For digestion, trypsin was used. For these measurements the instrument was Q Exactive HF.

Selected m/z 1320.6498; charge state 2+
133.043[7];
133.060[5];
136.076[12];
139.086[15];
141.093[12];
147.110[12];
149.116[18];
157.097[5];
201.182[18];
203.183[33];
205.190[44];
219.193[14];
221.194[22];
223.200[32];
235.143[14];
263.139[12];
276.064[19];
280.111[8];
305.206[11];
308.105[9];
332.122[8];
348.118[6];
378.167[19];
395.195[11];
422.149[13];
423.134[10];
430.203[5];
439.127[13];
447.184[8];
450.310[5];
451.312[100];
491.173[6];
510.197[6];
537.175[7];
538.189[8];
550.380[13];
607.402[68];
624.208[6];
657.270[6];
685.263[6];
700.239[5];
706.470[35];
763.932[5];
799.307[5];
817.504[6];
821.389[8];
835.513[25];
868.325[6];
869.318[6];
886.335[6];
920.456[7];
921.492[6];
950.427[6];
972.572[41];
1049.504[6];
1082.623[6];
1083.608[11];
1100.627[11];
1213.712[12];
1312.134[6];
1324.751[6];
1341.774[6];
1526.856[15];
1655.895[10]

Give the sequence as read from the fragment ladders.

The precursor is at m/z 1320.6498, its charge is 2+, and its neutral mass is 2639.285 Da.

The y series goes from the C-terminus, and its starting value is water plus a proton (19.018):
y1 451.312: +432.294 = K(+304.21)
y2 550.380: +99.068 = V
y3 607.402: +57.022 = G
y4 706.470: +99.068 = V
y5 835.513: +129.043 = E
y6 972.572: +137.059 = H
y7 1100.627: +128.055 = Q
y8 1213.712: +113.085 = L/I
y9 1341.774: +128.062 = Q
y11 1526.856: +185.082 = a gap that could be A + N, or G + Q
y12 1655.895: +129.039 = E
Subtract the last y ion from the whole peptide (MH+): 984.40 = a gap that this step does not resolve

We read the b series from the N-terminus, starting from a proton (1.007):
b2 263.139: +262.132 = a gap that could be V + Y
b3 378.167: +115.028 = D
b4 538.189: +160.022 = C(+57.02)
b5 685.263: +147.074 = F
b6 799.307: +114.044 = N
b7 886.335: +87.028 = S

Given the precursor mass, the b ion at 886.335 and the y ion at 1655.895 break bonds that are 99.07 apart: V

Reading, N- to C-terminus: <262.132>DC(cam)FNSVE<185.082>QLQHEVGVK(itraq8) (unresolved stretches are given as masses). Read L as L or I.

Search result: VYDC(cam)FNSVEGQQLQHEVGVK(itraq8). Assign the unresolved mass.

262.132 Da is VY, whose residues add up to 262.132.
185.082 Da is GQ, whose residues add up to 185.080.
The peptide's calculated mass is 2639.296 Da.

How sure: almost certain
Fragment annotation: 133.043: immonium C(cam), 136.076: immonium Y, 157.097: int(VG), 235.143: a2, 263.139: b2, 276.064: int(DC(cam)), 280.111: int(C(cam)F-CO), 308.105: int(C(cam)F), 378.167: b3, 422.149: int(C(cam)FN), 423.134: int(DC(cam)F), 439.127: int(YDC(cam)), 451.312: y1, 510.197: a4, 537.175: int(DC(cam)FN), 538.189: b4, 550.380: y2, 607.402: y3, 657.270: a5, 685.263: b5, 706.470: y4, 763.932: y11^2, 799.307: b6, 817.504: y5-H2O, 835.513: y5, 868.325: b7-H2O, 869.318: b7-NH3, 886.335: b7, 921.492: y14^2, 972.572: y6, 1082.623: y7-H2O, 1083.608: y7-NH3, 1100.627: y7, 1213.712: y8, 1312.134: parent-NH3^2, 1324.751: y9-NH3, 1341.774: y9, 1526.856: y11, 1655.895: y12